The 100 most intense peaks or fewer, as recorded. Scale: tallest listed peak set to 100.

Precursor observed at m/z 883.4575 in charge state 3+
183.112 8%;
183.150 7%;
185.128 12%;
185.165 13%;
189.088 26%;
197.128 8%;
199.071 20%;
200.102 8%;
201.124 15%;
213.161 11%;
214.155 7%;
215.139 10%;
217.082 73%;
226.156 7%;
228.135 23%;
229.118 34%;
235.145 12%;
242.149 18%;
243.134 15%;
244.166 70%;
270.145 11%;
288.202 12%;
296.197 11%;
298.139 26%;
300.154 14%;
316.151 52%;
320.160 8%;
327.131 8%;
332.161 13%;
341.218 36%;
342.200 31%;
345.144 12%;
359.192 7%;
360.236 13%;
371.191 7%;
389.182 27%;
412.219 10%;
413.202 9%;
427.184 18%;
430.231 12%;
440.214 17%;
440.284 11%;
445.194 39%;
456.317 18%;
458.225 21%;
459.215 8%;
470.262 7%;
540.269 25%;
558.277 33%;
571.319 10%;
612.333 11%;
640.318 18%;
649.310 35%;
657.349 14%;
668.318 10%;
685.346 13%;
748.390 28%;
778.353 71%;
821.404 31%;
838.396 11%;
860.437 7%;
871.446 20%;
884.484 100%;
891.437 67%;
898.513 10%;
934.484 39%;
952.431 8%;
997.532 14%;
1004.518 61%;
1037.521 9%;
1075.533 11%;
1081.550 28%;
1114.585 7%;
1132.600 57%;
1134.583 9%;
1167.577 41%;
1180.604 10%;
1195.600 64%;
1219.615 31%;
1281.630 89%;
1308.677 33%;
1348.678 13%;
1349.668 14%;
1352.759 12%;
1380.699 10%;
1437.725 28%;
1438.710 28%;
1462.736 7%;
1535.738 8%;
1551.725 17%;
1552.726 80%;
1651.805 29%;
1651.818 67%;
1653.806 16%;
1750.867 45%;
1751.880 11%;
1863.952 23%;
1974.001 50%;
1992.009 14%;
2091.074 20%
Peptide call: SEVELVQLVVDGVNYLIEC[Carbamidomethyl]EK[Carbamidomethyl]R
Est. probability: 0.75
Neutral mass: 2647.351 Da
Marked peaks:
y2+	360.236
y4+	649.310
y5+	778.353
y6+	891.437
y7+	1004.518
y8+	1167.577
y9+	1281.630
y10+	1380.699
y11+	1437.725
y12+	1552.726
y13+	1651.805
y14+	1750.867
y15+	1863.952
y16+	1992.009
y17+	2091.074
b2+	217.082
b3+	316.151
b4+	445.194
b5+	558.277
b6+	657.349
y12-NH3+	1535.738
y16-H2O+	1974.001
y17-NH3++	1037.521
b2-H2O+	199.071
b3-H2O+	298.139
b4-H2O+	427.184
b5-H2O+	540.269
a2+	189.088
LV-CO internal	185.165
EV-CO internal	201.124
LV internal	213.161
QL-CO internal	214.155
EL-CO internal	215.139
VQ internal	228.135
EV internal	229.118
QL internal	242.149
EL internal	243.134
LVQ internal	341.218
VEL internal	342.200
VVDG internal	371.191
VQLV internal	440.284
ELVQ internal	470.262
y14+ M+1	1751.880

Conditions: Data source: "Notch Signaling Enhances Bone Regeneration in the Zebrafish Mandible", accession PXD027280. The origin of the sample is Danio rerio. Conditions of this sample: material: regenerating mandible tissue. Enzyme used for proteolysis: trypsin. Mass spectrometer used: Q Exactive HF. Where isotope peaks gave a fragment's charge, it was converted to its singly charged m/z.